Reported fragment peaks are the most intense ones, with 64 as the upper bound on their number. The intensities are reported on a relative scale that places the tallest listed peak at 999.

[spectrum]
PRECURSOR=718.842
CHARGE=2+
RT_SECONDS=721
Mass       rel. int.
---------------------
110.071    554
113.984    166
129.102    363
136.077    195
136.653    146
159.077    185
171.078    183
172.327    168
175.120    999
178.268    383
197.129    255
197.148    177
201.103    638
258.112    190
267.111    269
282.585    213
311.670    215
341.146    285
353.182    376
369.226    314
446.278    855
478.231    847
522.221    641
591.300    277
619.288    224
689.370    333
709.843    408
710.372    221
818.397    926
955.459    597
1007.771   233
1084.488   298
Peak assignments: 110.07 immonium H; 159.08 int. SA; 175.12 y1; 197.13 a2; 267.11 int. EH; 353.18 b3; 446.28 y4; 478.23 y8++; 619.29 b5; 689.37 y6; 709.84 precursor-H2O++; 818.40 y7; 955.46 y8; 1084.49 y9
Rank 1: (pyro)-QIQEHEQDSALR
Estimated confidence: high, 99%
Also possible: nothing close
Modified residues: cyclisation to pyroglutamate on the N-terminus
Chemical formula: C59H93N19O23
Share of listed intensity explained: 59%
Bond coverage: 6 of 11
Species: Homo sapiens

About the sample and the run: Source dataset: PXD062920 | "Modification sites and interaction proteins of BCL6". Sample source (organism): Homo sapiens. Sample details: material: BCL6 immunocomplex gel band; extract: BCL6 immunoprecipitation, in-gel trypsin digest; treatment: bait: BCL6. Digested with trypsin. The peptide ions were fragmented by HCD; the mass spectrometer was Orbitrap Fusion Lumos.